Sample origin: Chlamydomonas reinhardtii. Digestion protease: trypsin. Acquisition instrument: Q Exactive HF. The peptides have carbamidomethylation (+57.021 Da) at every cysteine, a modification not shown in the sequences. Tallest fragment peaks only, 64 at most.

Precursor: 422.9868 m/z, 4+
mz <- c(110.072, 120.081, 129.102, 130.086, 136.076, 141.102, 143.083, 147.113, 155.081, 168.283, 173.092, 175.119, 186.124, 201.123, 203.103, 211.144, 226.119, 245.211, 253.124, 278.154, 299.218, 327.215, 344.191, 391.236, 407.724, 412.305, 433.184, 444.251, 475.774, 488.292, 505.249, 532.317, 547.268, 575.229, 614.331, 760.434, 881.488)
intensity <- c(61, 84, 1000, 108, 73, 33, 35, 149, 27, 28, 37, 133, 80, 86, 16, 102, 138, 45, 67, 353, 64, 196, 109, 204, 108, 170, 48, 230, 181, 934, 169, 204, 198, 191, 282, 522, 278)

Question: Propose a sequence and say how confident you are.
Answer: LKSDDKELSGKPLMK (prob. 99%)

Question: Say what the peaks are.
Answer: 129.10 = y(1)-H2O+; 130.09 = y(1)-NH3+; 147.11 = y(1)+; 186.12 = GK internal; 201.12 = LS internal; 211.14 = PL internal; 278.15 = y(2)+; 344.19 = b(6)++; 391.24 = y(3)+; 444.25 = b(4)+; 488.29 = y(4)+; 614.33 = y(11)-H2O++; 760.43 = y(7)+